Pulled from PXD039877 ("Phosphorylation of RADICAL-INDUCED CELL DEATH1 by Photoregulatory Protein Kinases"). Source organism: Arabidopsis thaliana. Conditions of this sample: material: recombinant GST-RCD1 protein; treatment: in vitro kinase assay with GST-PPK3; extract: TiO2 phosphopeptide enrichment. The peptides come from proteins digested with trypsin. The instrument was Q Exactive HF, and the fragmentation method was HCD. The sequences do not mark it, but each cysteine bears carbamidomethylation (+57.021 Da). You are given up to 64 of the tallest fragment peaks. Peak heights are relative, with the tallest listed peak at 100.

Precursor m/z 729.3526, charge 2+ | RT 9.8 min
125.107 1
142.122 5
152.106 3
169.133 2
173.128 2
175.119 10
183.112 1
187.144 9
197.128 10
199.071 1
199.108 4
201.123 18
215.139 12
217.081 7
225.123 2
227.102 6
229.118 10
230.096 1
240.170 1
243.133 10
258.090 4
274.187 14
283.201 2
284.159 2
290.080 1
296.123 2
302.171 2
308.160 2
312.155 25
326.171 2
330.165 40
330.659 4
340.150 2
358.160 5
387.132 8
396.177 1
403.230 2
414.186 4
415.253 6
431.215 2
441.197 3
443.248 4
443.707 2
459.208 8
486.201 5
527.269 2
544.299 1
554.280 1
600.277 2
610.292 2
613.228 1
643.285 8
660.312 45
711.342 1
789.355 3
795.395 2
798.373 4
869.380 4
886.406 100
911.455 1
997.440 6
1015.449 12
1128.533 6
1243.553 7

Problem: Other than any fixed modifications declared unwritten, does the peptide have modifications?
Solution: No, none.

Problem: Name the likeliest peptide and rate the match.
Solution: LTDLEPEPCEVR
Confidence: almost certain, 99%
Lower-ranked matches: none

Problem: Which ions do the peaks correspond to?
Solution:
mz,ion
175.119,y1
187.144,a2
197.128,b2-H2O
199.071,TD-H2O internal
199.108,EP-CO internal
201.123,DL-CO internal
215.139,b2
217.081,TD internal
225.123,LE-H2O internal
227.102,EP internal
229.118,DL internal
230.096,PC-CO internal
243.133,LE internal
258.090,PC internal
274.187,y2
290.080,CE internal
302.171,a3
312.155,b3-H2O
330.165,b3
340.150,DLE-H2O internal
358.160,DLE internal
387.132,EPC internal
403.230,y3
415.253,a4
443.248,b4
443.707,y7 2+
459.208,TDLE internal
486.201,PCEV internal
554.280,b5-H2O
613.228,PEPCE internal
643.285,y5-NH3
660.312,y5
789.355,y6
869.380,y7-NH3
886.406,y7
997.440,y8-H2O
1015.449,y8
1128.533,y9
1243.553,y10

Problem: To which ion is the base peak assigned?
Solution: The signal at m/z 886.406 is annotated y7: the last 7 residues (PEPCEVR), charge 1+.